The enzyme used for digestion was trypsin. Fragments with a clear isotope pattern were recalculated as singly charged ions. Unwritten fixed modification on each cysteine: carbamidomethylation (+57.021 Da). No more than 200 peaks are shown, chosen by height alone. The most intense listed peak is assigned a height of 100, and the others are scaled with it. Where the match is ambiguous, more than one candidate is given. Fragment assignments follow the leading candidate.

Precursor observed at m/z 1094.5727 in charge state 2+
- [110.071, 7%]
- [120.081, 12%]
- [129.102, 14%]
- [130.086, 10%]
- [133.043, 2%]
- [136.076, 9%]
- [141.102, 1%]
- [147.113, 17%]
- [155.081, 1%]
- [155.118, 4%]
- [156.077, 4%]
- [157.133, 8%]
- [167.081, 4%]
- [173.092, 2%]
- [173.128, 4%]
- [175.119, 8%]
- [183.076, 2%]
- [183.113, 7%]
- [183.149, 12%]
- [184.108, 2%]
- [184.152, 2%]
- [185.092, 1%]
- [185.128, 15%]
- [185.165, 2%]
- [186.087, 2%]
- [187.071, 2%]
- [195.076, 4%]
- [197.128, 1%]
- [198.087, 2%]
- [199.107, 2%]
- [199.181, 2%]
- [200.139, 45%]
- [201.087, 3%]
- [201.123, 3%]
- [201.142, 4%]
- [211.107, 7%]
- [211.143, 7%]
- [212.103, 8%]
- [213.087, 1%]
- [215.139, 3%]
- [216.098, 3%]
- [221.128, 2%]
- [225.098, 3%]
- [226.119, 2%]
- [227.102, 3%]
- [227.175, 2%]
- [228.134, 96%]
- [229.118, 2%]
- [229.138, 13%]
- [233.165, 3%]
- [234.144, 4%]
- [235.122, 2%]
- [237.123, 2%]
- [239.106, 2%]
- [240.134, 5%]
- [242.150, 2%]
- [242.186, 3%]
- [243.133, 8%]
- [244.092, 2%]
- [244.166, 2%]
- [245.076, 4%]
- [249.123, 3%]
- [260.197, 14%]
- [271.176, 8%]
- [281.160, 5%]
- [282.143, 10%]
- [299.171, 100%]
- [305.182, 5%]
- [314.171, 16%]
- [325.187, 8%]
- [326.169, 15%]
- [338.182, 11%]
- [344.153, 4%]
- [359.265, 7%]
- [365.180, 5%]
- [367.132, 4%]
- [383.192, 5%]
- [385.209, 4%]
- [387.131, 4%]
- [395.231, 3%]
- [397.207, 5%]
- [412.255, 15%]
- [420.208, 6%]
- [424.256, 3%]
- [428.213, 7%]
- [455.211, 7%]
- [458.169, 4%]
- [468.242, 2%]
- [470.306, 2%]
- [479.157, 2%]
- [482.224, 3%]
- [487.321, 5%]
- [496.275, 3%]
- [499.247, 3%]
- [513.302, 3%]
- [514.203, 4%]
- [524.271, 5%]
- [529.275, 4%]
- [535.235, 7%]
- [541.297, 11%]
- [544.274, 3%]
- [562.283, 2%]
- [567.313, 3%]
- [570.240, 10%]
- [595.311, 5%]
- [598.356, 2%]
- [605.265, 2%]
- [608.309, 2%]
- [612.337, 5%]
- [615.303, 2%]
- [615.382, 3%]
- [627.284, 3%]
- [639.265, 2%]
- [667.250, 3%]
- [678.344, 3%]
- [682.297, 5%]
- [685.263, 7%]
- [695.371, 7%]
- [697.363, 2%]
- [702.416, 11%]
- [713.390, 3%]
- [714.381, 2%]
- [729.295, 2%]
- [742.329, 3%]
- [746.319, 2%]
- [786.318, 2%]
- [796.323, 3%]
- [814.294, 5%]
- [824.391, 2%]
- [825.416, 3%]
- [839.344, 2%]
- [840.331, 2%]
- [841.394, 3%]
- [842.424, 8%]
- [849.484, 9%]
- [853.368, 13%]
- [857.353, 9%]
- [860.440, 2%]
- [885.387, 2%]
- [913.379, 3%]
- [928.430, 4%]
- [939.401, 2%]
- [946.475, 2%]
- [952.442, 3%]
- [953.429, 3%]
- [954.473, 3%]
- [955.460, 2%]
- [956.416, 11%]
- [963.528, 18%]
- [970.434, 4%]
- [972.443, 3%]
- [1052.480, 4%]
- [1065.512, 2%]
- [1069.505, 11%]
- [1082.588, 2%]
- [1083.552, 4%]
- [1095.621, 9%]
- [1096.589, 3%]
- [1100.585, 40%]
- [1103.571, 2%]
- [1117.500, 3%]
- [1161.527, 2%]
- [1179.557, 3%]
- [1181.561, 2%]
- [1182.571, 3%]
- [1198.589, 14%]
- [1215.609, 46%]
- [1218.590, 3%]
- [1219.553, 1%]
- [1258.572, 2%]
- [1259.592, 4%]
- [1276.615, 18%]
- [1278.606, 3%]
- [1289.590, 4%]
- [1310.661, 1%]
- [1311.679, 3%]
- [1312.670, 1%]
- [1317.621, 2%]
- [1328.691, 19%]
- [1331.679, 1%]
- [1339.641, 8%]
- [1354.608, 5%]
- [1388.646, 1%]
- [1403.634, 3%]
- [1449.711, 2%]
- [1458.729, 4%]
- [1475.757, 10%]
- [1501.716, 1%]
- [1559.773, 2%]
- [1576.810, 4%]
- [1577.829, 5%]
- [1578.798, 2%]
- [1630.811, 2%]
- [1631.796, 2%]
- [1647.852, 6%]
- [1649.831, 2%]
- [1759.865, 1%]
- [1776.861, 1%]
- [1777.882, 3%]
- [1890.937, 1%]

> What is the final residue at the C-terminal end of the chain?
The residue is lysine (K).

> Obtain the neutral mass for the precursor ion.
Mass (neutral) 2187.131 Da, computed as (m/z − 1.00728) × 2.

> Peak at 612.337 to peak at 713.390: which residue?
A gap of 101.053 fits threonine (T), residue mass 101.048.

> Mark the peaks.
b3	299.17
b2	228.13
y10	1215.61
a2	200.14
y9	1100.59
y11	1328.69
y8	963.53
y1	147.11
int(ALE)	314.17
int(LA)	185.13
b4	412.26
y1-H2O	129.10
y2	260.20
y10-NH3	1198.59
b2 iso1	229.14
Imm-F	120.08
y6	702.42
b5	541.30
b3-NH3	282.14
y12	1475.76
y1-NH3	130.09
y7	849.48
int(LA-CO)	157.13
a3	271.18
int(LE)	243.13
Imm-H	110.07
b2-NH3	211.11
y3	359.27
b7-H2O	695.37
y14	1647.85
b5-NH3	524.27
b3-H2O	281.16
y4	487.32
b6	612.34
b6-NH3	595.31
int(ALEA)	385.21
int(N[Deamidated]HNF)	514.20
a2 iso1	201.14
y13	1576.81
int(SQQ)	344.15
y12-NH3	1458.73
y9-NH3	1083.55
int(IN[Deamidated]-CO)	201.12
b4-NH3	395.23
int(TF)	249.12
b7	713.39
a5	513.30
int(EA)	201.09
y11-NH3	1311.68
y2-H2O	242.19
int(SQ)	216.10
y5	615.38
int(LE-CO)	215.14
y5-NH3	598.36
y13-NH3	1559.77
y14-NH3	1630.81
y10^2	608.31
int(AT)	173.09
int(TF-CO)	221.13
int(IN[Deamidated])	229.12
int(EA-H2O)	183.08
int(SQ-H2O)	198.09
int(AT-H2O)	155.08
y15-NH3	1759.87

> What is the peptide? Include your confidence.
NLALEATFIN[Deamidated]HNFSQQVLK
Estimated probability: 0.99

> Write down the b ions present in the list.
b2, b3, b4, b5, b6 and b7.

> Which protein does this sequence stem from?
Eukaryotic translation initiation factor 3 subunit D (LOC118264749, A0A2H1VFC7, Spodoptera frugiperda), residues 307 to 325 (not unique: other genes encoding it, 1).

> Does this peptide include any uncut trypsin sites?
No missed cleavages.